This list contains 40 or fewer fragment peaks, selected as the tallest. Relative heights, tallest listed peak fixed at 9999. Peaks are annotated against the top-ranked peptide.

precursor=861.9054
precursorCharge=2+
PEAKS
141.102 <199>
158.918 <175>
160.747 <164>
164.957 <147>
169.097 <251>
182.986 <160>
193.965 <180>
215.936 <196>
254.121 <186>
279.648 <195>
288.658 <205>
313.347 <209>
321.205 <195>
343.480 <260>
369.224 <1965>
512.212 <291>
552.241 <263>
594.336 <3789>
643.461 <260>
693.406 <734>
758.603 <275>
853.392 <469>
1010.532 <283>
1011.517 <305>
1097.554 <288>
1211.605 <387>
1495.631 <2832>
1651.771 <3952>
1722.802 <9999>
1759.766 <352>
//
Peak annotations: 369.224 y3 +PPR; 594.336 y5 +PQ; 693.406 y6 +V; 1010.532 y9 +TSE; 1097.554 y10 +S; 1211.605 y12 +GG; 1651.771 y17; 169.097 b2 +AP; 512.212 b6; 141.102 a2; 853.392 precursor-NH3++; 1722.802 precursor
Proposed peptide: APGNGDGGSTSEVPQPPR
Estimated probability: 0.90
Close rivals: -
Calculated monoisotopic mass: 1721.7969 Da; Precursor mass error: -0.4 ppm; Bond coverage: 8 of 17; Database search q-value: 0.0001; Protein: Mortality factor 4-like protein 2 (Morf4l2, Q9R0Q4); Organism: Mus musculus; Residues whose order the peaks leave open: G3-D6, T10-E12, P14-Q15, P16-R18

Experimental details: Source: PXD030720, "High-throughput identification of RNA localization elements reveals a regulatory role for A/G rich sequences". The sample comes from Mus musculus. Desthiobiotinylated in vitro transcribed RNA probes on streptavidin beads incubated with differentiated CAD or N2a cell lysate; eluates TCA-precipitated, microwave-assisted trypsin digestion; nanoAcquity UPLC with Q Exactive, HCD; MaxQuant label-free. Sample details: material: RNA pull-down eluate from differentiated neuronal cell lysate; extract: desthiobiotinylated RNA affinity purification. The enzyme used for digestion was trypsin. The data come from Q Exactive HF. Fragment m/z values are singly charged equivalents where a charge could be assigned, and as recorded otherwise.